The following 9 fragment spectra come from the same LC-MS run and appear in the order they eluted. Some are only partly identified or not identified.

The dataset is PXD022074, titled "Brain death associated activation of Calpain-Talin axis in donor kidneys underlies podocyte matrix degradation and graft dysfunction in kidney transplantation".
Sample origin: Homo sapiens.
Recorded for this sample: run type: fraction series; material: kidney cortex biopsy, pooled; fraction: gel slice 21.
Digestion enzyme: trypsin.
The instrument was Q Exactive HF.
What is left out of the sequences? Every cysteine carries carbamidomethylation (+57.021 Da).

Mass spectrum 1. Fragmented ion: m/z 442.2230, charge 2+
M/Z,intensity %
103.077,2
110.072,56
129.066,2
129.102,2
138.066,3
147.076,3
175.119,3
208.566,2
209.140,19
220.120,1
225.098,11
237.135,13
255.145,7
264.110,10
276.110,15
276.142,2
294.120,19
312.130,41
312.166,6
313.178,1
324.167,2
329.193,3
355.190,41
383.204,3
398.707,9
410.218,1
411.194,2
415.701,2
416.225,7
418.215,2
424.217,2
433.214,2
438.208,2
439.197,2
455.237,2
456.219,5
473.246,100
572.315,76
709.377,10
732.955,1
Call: SSHVGSGPR 99%
Annotation: 110.072 [H immonium], 147.076 [a2+], 175.119 [y1+], 209.140 [int(HV-CO)], 225.098 [int(SH)], 237.135 [int(HV)], 255.145 [y2-NH3+], 294.120 [b3-H2O+], 312.130 [b3+], 312.166 [y3-NH3+], 324.167 [int(SHV)], 329.193 [y3+], 355.190 [y7++], 383.204 [a4+], 398.707 [y8++], 411.194 [b4+], 416.225 [y4+], 433.214 [precursor-H2O++], 455.237 [y5-H2O+], 456.219 [y5-NH3+], 473.246 [y5+], 572.315 [y6+], 709.377 [y7+]

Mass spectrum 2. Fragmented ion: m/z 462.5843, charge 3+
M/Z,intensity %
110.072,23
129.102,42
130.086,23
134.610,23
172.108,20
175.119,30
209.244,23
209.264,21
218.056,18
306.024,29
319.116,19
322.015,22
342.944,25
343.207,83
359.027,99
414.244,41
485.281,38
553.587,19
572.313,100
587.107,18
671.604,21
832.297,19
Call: LEKSEGGLSAAPAR 90%
Annotation: 172.108 [y3++], 175.119 [y1+], 343.207 [y3+], 414.244 [y4+], 485.281 [y5+], 572.313 [y6+]

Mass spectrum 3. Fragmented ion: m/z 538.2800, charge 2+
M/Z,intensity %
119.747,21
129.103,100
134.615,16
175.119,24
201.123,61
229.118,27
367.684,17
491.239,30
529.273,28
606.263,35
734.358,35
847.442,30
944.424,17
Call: EVLKDMGQR 99%
Annotation: 175.119 [y1+], 201.123 [a2+], 229.118 [b2+], 367.684 [y6++], 491.239 [y4+], 529.273 [precursor-H2O++], 606.263 [y5+], 734.358 [y6+], 847.442 [y7+]

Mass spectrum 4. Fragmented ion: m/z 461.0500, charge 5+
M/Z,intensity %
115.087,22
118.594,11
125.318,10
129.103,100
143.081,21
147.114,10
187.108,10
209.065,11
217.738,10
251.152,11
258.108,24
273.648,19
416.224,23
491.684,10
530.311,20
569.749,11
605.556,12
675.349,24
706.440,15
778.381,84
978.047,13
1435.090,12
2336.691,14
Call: EQARLISDANQKLQIGLEM[+15.9949]K 30%
Annotation: 129.103 [y1-H2O+], 147.114 [y1+], 258.108 [b2+], 978.047 [y17-H2O++]

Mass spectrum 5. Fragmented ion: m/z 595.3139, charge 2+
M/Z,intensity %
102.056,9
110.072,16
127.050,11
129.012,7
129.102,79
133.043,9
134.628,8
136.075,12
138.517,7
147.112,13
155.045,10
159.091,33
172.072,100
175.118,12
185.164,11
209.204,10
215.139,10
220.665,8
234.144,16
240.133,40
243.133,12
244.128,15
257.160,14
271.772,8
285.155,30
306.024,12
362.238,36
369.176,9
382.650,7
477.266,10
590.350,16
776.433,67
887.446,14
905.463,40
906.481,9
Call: GNLEWLDKSK 99%
Annotation: 102.056 [E immonium], 129.102 [y1-H2O+], 147.112 [y1+], 155.045 [b2-NH3+], 159.091 [W immonium], 172.072 [b2+], 215.139 [int(LE-CO)], 234.144 [y2+], 243.133 [int(LE)], 244.128 [int(DK)], 257.160 [a3+], 285.155 [b3+], 362.238 [y3+], 477.266 [y4+], 590.350 [y5+], 776.433 [y6+], 905.463 [y7+]

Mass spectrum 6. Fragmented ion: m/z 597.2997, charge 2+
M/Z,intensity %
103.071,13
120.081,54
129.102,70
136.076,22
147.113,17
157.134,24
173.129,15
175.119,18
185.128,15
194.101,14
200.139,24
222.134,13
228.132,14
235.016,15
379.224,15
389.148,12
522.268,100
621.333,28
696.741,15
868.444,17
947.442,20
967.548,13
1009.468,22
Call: unidentified

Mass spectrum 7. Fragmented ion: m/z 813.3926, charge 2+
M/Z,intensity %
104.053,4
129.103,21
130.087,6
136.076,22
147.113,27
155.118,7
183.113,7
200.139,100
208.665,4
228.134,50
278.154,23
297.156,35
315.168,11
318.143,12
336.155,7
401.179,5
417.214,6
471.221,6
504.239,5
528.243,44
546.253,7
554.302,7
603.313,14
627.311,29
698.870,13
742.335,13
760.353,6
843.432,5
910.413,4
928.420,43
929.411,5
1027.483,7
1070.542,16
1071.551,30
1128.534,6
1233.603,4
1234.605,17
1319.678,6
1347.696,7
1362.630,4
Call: none found

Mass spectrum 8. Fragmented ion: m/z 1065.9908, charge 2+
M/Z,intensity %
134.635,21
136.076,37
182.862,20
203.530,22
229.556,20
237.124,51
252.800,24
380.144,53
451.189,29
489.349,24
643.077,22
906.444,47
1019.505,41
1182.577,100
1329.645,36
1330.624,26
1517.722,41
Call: TYDAYSTFYLNSSGLICR 90%
Annotation: 136.076 [Y immonium], 237.124 [a2+], 380.144 [b3+], 451.189 [b4+], 906.444 [y8+], 1019.505 [y9+], 1182.577 [y10+], 1329.645 [y11+], 1517.722 [y13+]

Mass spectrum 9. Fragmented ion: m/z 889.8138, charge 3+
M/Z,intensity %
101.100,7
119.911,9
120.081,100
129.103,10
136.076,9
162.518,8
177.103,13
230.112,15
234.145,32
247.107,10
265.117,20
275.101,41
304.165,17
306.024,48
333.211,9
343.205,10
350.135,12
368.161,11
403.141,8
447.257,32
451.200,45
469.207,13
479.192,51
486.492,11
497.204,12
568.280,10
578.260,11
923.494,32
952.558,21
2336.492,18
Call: EYGFVLLTGAASFIM[+15.9949]VAHLAINVSK 90%
Annotation: 120.081 [F immonium], 129.103 [y1-H2O+], 136.076 [Y immonium], 230.112 [int(TGA)], 234.145 [y2+], 265.117 [a2+], 275.101 [b2-H2O+], 304.165 [int(GFV)], 333.211 [y3+], 350.135 [b3+], 368.161 [int(YGF)], 447.257 [y4+], 469.207 [a4+], 479.192 [b4-H2O+], 497.204 [b4+], 578.260 [b5-H2O+], 923.494 [b8+], 952.558 [y9+]